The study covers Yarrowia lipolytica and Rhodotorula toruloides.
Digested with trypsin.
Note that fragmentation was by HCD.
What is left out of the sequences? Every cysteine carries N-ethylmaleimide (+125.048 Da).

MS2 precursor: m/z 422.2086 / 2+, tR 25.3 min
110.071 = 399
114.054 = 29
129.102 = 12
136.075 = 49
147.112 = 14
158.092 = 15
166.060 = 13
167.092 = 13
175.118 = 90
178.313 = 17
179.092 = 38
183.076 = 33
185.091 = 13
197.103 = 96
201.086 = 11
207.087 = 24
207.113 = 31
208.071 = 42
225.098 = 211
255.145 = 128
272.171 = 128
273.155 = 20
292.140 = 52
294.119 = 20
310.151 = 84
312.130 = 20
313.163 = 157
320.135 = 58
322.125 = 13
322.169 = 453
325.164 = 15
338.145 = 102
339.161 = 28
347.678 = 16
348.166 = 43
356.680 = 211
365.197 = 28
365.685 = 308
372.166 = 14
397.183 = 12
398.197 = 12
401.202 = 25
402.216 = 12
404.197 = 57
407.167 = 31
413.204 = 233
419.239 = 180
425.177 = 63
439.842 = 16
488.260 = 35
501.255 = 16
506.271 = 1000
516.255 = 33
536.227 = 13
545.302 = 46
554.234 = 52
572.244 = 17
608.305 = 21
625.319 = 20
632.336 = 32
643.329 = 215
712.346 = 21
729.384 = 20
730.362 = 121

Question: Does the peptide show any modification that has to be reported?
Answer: Yes, list acetylation on the N-terminus.

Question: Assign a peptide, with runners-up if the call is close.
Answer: [Acetyl]-ASHSFPR
Conf.: 0.99
Runners-up: none close

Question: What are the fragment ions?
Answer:
110.071  imm(H)
114.054  b1+
158.092  y1-NH3+
175.118  y1+
183.076  b2-H2O+
197.103  int SH-CO
201.086  b2+
207.087  int SH-H2O
225.098  int SH
255.145  y2-NH3+
272.171  y2+
294.119  int SHS-H2O
310.151  a3+
312.130  int SHS
313.163  y5-H2O++
320.135  b3-H2O+
322.169  y5++
338.145  b3+
356.680  y6-H2O++
365.685  y6++
372.166  int HSF
397.183  a4+
402.216  y3-NH3+
407.167  b4-H2O+
413.204  prec-H2O++
419.239  y3+
425.177  b4+
488.260  y4-H2O+
506.271  y4+
554.234  b5-H2O+
572.244  b5+
625.319  y5-H2O+
643.329  y5+
712.346  y6-H2O+
730.362  y6+

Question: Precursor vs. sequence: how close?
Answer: The error is -1.0 ppm, given a calculated m/z of 422.2090.